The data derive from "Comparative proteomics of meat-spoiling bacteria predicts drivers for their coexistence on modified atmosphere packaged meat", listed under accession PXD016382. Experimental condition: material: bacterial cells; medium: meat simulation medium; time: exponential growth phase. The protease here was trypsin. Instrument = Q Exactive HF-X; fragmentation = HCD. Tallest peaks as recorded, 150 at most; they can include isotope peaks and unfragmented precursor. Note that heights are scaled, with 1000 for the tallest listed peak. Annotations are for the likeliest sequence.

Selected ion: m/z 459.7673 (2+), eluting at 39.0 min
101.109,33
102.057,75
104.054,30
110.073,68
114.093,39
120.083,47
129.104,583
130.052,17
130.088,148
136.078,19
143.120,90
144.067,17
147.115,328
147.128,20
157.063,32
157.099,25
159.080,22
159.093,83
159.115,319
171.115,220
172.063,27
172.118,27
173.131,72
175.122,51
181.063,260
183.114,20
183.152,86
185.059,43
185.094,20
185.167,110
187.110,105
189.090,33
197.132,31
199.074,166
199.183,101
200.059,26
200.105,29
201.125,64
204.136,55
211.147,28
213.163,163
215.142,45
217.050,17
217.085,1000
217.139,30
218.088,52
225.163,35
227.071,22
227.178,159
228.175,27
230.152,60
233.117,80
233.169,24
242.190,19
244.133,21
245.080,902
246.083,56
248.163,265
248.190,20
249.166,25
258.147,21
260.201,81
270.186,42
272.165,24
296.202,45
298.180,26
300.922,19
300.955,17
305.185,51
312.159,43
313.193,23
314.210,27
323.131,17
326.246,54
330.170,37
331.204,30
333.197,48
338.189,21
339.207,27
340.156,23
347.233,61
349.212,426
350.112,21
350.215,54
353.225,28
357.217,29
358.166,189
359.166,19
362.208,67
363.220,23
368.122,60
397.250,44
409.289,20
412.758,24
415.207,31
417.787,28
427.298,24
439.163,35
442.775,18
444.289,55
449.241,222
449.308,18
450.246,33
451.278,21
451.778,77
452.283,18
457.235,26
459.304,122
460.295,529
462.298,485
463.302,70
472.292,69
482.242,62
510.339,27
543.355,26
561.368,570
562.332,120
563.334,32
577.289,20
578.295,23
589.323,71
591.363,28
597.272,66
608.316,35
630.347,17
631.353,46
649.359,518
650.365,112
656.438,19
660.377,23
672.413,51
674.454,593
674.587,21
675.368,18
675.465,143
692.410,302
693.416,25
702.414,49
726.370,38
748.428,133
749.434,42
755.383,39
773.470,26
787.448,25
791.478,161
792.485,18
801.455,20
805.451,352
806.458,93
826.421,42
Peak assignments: 217.085 (a2), 245.080 (b2), 674.454 (y6), 129.104 (y1-H2O), 561.368 (y5), 462.298 (y4), 349.212 (y3), 147.115 (y1), 248.163 (y2), 358.166 (b3), 213.163 (internal LV), 130.088 (y1-NH3), 185.167 (internal LV-CO), 102.057 (imm(E)), 463.302 (y4 isotope), 230.152 (y2-H2O), 246.083 (b2 isotope), 444.289 (y4-H2O), 326.246 (internal LVI), 350.215 (y3 isotope), 218.088 (a2 isotope), 215.142 (internal IT), 296.202 (internal VIT-H2O), 330.170 (a3), 101.109 (imm(K)), 197.132 (internal IT-H2O), 331.204 (y3-H2O), 314.210 (internal VIT), 543.355 (y5-H2O), 457.235 (b4), 249.166 (y2 isotope), 427.298 (internal LVIT), 340.156 (b3-H2O), 227.071 (b2-H2O), 359.166 (b3 isotope), 656.438 (y6-H2O)
Candidates:
1. DELVITTK - 99%
Theoretical neutral mass: 917.5070 Da
Precursor mass error: +14.2 ppm
Share of listed intensity explained: 47%
Cleavages seen: 6 of 7
Neutral mass: 917.520 Da
Residues the ladder does not order: D1-E2
Apparently also in the isolation window: LGVSLSGTGK/2 at m/z 459.77, with 171.115 (b2), 204.136 (y2), 270.186 (b3), 305.185 (y3), 357.217 (b4), 362.208 (y4), 449.241 (y5), 649.359 (y7), 748.428 (y8), 805.451 (y9)